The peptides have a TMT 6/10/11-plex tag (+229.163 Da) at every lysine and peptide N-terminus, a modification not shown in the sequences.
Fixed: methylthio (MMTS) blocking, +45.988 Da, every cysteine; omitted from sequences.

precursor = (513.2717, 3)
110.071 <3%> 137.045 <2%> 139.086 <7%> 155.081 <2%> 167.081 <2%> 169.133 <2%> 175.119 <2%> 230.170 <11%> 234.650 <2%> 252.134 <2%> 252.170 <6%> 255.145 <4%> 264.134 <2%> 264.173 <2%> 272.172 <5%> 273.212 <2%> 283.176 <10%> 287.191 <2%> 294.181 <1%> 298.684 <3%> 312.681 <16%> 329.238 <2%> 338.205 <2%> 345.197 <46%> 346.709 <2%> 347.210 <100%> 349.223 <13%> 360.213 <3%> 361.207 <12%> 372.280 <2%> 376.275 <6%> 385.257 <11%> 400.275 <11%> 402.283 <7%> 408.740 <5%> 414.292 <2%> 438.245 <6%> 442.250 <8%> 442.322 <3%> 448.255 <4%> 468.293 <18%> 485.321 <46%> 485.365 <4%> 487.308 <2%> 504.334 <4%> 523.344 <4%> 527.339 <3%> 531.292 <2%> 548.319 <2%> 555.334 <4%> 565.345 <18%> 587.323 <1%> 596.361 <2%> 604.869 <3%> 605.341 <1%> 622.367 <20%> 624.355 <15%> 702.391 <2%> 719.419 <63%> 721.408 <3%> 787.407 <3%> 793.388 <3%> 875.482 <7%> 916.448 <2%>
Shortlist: {"DPIS[Phospho]PPGPPVPR": "confident"}
Mods: phosphorylation on S4; Monoisotopic mass: 1536.7904 Da; Cleavages seen: 10 of 11; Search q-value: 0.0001; From protein: Titin (Ttn, A2ASS6); Position in protein: 16787-16798; Precursor neutral mass: 1536.793 Da; Order not fixed by the main ion series: P9-V10
Assigned peaks: 155.081 = internal PG; 175.119 = y1; 230.170 = cleaved tag; 234.650 = y4++; 252.134 = internal PPG; 255.145 = y2-NH3; 272.172 = y2; 283.176 = y5++; 294.181 = internal PPV; 345.197 = b1; 360.213 = y7++; 408.740 = y8++; 442.250 = b2; 448.255 = internal PGPPV; 468.293 = y4; 527.339 = a3; 548.319 = y5-NH3; 555.334 = b3; 565.345 = y5; 605.341 = y6-NH3; 622.367 = y6; 624.355 = b4-H3PO4; 702.391 = y7-NH3; 719.419 = y7; 721.408 = b5-H3PO4; 875.482 = b7-H3PO4

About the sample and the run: Sample origin: Mus musculus. Sample conditions: strain: C57BL/6J; material: quadriceps muscle; extract: TiO2 phosphopeptide enrichment (acetyl-lysine flow-through); sex: male; mixed groups: young, aged, aged + Corylin, pooled reference. The peptides come from proteins digested with trypsin. The spectra were recorded on Orbitrap Fusion Lumos.